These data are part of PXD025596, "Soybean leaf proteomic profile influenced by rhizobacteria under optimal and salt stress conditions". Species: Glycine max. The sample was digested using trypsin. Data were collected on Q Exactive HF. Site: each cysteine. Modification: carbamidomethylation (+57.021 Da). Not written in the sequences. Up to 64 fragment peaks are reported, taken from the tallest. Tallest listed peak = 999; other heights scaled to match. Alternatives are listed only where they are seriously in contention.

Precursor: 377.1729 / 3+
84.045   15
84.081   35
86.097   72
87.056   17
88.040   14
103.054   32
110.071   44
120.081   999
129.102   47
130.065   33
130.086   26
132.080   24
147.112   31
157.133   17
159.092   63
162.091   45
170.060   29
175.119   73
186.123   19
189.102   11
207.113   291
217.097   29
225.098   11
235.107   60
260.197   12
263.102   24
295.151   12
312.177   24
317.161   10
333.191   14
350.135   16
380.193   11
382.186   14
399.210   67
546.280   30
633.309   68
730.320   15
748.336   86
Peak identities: 175.119 y1 | 312.177 y2 | 399.210 y3 | 546.280 y4 | 633.309 y5 | 317.161 y5^2 | 748.336 y6 | 235.107 b2 | 295.151 y2-17 | 382.186 y3-17 | 730.320 y6-18 | 217.097 b2-18 | 207.113 a2 | 225.098 internal-SH | 263.102 internal-FD | 350.135 internal-SFD | 88.040 immonium D | 110.071 immonium H | 120.081 immonium F
Top hit: FSFDSFSHR, probability 99%
Chemical formula: C52H68N14O15; Monoisotopic mass: 1128.4989 Da; Precursor mass error: -1.8 ppm; Matched intensity: 77%; From protein: Aldehyde dehydrogenase (ALDH3I1, I1KNX5); Position in protein: 487-495; Protein's organism: Glycine max; Precursor neutral mass: 1128.497 Da; Order not fixed by the main ion series: F1-S2